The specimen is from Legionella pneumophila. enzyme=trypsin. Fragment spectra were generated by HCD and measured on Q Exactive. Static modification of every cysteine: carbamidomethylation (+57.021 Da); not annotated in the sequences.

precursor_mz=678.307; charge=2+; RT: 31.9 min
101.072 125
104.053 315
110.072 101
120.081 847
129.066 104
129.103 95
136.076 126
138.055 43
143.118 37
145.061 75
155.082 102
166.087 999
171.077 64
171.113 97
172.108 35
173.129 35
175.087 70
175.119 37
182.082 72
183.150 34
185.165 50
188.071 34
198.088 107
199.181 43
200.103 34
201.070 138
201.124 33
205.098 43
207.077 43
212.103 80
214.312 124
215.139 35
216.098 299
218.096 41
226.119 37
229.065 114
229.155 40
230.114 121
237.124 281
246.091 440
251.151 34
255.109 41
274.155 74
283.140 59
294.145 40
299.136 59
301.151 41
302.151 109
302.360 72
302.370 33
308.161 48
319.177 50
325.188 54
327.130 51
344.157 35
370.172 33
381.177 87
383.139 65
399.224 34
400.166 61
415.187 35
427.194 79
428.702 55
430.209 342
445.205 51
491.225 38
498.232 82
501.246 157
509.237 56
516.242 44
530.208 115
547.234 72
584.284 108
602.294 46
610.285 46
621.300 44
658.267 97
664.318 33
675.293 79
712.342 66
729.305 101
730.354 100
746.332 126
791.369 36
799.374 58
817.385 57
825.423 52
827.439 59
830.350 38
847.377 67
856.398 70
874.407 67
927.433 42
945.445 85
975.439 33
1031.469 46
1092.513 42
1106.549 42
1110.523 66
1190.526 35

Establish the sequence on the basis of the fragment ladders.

Neutral precursor mass: 1354.599 Da, from m/z 678.307 at charge 2+.

y-ion ladder, read starting at the C-terminus, from H2O plus a proton (19.018):
y1 166.087: +147.069 = F
y2 237.124: +71.037 = A
y3 294.145: +57.021 = G
y4 381.177: +87.032 = S
y5 509.237: +128.060 = Q
y6 610.285: +101.048 = T
y? 1110.523: +500.238 = a stretch of undetermined residues
Intact peptide (MH+) less the final y ion: 245.08 = a gap that could be M + N

b series read N-terminus first; origin at a proton (1.007):
b2 246.091: +245.084 = a gap that could be M + N
b4 400.166: +154.075 = a gap that could be G + P
b5 547.234: +147.068 = F
b6 675.293: +128.059 = Q
b7 746.332: +71.039 = A
b8 847.377: +101.045 = T
b9 975.439: +128.062 = Q
b? 1190.526: +215.087 = a gap that could be N + T, or Q + S
The whole peptide (MH+ - H2O) lies 147.07 above the last b ion, matching F

Together the steps give <gap 245.084><gap 154.075>FQATQSGAF, with each open stretch written as its mass.

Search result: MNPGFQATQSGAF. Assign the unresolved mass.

MN accounts for the 245.084 gap (calc. 245.083).
PG accounts for the 154.075 gap (calc. 154.074).
Its calculated mass is 1354.598 Da, and the precursor gives 1354.599.

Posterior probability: 98%
Fragment assignments:
166.087,y1
120.081,immonium F
246.091,b2
430.209,int. PGFQ
104.053,immonium M
216.098,int. QS
237.124,y2
501.246,int. PGFQA
746.332,b7
101.072,immonium Q
230.114,int. TQ
530.208,b5-NH3
229.065,b2-NH3
302.151,int. PGF
198.088,int. QS-H2O
129.066,int. GA
155.082,int. PG
729.305,b7-NH3
658.267,b6-NH3
381.177,y4
212.103,int. NP
675.293,b6
145.061,int. SG
547.234,b5
847.377,b8
1110.523,y11
383.139,b4-NH3
400.166,b4
283.140,int. QAT-H2O
509.237,y5
602.294,int. PGFQAT
610.285,y6
205.098,int. GF
1092.513,y11-H2O
301.151,int. QAT
218.096,a2
294.145,y3
830.350,b8-NH3
491.225,y5-H2O
791.369,y8-H2O
344.157,int. QSGA
172.108,int. QA-CO
1190.526,b12
200.103,int. QA
975.439,b9